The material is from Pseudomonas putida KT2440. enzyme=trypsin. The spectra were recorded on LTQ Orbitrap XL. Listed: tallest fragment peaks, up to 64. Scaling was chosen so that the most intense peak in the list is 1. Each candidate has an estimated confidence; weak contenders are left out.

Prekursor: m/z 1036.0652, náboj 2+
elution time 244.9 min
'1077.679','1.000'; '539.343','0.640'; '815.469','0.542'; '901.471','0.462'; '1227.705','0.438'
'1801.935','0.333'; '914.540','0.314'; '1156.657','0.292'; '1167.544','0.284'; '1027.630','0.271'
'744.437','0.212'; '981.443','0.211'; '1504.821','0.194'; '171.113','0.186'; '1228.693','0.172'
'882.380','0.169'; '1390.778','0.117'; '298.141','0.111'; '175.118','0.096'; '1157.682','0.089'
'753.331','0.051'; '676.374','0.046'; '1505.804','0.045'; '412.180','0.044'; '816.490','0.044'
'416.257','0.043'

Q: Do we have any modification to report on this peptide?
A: The answer is no.

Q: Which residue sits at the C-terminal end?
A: R, that is, arginine.

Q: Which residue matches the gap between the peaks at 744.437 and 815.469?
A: Subtraction gives 71.032, which matches the residue mass of alanine (A) (71.037).

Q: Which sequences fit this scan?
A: VAVPAENYAELVASLQGLAR 99%

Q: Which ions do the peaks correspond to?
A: 815.469 -> y8; 901.471 -> y17²⁺; 1227.705 -> y12; 1801.935 -> y17; 914.540 -> y9; 1156.657 -> y11; 1027.630 -> y10; 744.437 -> y7; 1504.821 -> y14; 171.113 -> b2; 1390.778 -> y13; 298.141 -> internal PAE; 175.118 -> y1; 412.180 -> internal PAEN; 416.257 -> y4

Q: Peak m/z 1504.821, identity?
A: Identity of m/z 1504.821: y14 - the last 14 residues (NYAELVASLQGLAR), charge 1+.

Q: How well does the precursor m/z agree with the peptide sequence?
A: theoretical_mz=1036.0628; error=+2.4 ppm.

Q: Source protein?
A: Glycine cleavage system transcriptional repressor (PP_0357, Q88QX7), residues 49 to 68.